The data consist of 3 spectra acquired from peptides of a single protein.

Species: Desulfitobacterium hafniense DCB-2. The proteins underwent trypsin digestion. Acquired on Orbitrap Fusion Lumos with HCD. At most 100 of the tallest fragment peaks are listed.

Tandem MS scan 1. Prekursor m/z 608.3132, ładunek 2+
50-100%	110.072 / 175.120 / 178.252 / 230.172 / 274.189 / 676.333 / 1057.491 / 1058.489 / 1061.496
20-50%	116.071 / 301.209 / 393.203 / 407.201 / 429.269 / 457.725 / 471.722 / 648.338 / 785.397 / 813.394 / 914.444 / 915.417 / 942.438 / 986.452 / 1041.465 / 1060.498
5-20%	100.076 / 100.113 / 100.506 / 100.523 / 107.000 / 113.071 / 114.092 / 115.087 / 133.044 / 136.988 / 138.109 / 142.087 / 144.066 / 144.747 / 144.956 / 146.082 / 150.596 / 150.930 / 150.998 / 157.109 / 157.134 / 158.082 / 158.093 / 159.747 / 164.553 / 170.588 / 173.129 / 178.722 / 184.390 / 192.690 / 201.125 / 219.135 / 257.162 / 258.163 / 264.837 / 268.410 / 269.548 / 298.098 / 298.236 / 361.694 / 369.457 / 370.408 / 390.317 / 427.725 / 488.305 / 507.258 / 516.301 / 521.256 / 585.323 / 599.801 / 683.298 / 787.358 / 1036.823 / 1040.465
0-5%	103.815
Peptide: [TMT6plex]-AQSC[Carbamidomethyl]HEVR
Match confidence: 0.99
Fragment ions:
110.072: immonium H
133.044: immonium C(cam)
157.109: y1-H2O
158.093: y1-NH3
175.120: y1
230.172: intact tag
257.162: y2-NH3
274.189: y2
301.209: b1
407.201: b5++
429.269: b2
471.722: b6++
488.305: a3
516.301: b3
521.256: b7++
599.801: precursor-NH3++
648.338: a4
676.333: b4
683.298: y5-NH3
785.397: a5
787.358: y6
813.394: b5
914.444: a6
915.417: y7
942.438: b6

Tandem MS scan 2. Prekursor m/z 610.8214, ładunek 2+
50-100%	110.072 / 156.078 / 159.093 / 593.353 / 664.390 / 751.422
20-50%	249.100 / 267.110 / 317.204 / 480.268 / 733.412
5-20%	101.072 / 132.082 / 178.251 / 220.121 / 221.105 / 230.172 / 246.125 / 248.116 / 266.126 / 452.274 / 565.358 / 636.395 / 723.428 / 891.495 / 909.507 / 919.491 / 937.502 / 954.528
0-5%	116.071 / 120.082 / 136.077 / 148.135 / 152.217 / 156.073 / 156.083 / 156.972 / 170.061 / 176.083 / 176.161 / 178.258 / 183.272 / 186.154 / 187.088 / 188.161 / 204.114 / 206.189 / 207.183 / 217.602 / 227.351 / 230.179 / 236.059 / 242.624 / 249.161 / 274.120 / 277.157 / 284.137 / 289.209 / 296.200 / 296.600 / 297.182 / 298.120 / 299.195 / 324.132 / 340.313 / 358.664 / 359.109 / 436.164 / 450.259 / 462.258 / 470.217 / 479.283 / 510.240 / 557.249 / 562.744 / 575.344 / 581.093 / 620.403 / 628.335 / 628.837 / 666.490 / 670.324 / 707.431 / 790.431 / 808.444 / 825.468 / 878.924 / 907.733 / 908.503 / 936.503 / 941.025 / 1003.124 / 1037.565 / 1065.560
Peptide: [TMT6plex]-SYLASWQH
Match confidence: 0.99
Fragment ions:
101.072: immonium Q
110.072: immonium H
136.077: immonium Y
156.078: y1
159.093: immonium W
230.172: intact tag
246.125: int. SW-CO
249.161: int. YL-CO
266.126: y2-H2O
267.110: y2-NH3
274.120: int. SW
277.157: int. YL
284.137: y2
289.209: a1
317.204: b1
452.274: a2
462.258: b2-H2O
470.217: y3
480.268: b2
557.249: y4
565.358: a3
575.344: b3-H2O
593.353: b3
636.395: a4
664.390: b4
723.428: a5
733.412: b5-H2O
751.422: b5
909.507: a6
919.491: b6-H2O
937.502: b6
1037.565: a7
1065.560: b7

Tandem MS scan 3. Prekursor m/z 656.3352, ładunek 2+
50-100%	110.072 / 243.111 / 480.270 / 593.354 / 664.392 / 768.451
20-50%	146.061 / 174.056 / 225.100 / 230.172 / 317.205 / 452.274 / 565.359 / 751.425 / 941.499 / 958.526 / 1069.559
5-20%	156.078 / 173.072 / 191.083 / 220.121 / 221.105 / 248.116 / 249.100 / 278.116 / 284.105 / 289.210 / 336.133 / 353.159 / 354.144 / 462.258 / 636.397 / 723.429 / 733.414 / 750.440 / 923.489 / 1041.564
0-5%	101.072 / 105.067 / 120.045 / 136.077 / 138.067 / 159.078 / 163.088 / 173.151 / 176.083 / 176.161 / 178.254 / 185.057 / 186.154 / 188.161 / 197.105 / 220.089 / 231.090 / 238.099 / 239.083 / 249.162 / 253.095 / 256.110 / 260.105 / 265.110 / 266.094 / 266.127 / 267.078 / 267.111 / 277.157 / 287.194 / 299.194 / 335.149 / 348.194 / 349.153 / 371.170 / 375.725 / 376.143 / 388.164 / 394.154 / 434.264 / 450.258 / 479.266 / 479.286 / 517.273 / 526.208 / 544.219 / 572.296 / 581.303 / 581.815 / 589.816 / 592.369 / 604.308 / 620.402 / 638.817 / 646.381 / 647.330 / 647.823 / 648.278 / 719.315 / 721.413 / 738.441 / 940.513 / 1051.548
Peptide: [TMT6plex]-SYLASW[Trp->Kynurenin]QHS
Match confidence: 0.90
Fragment ions:
101.072: immonium Q
110.072: immonium H
136.077: immonium Y
159.078: int. AS
225.100: y2-H2O
230.172: intact tag
243.111: y2
249.162: int. YL-CO
260.105: int. SW[Trp->Kynurenin]-H2O
266.127: int. QH
277.157: int. YL
278.116: int. SW[Trp->Kynurenin]
289.210: a1
317.205: b1
348.194: int. YLA
349.153: int. ASW[Trp->Kynurenin]
353.159: y3-H2O
354.144: y3-NH3
371.170: y3
452.274: a2
462.258: b2-H2O
480.270: b2
544.219: y4-NH3
565.359: a3
593.354: b3
636.397: a4
646.381: b4-H2O
647.330: precursor-H2O++
647.823: precursor-NH3++
648.278: y5
664.392: b4
719.315: y6
723.429: a5
733.414: b5-H2O
751.425: b5
923.489: b6-H2O
941.499: b6
1041.564: a7
1051.548: b7-H2O
1069.559: b7

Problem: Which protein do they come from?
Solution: Adenosylhomocysteinase (ahcY, B8G010).

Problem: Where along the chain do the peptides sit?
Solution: AQSCHEVR (320-327), SYLASWQH (420-427), SYLASWQHS (420-428).

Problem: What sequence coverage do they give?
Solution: Coverage: 17 of 428 residues, 4%.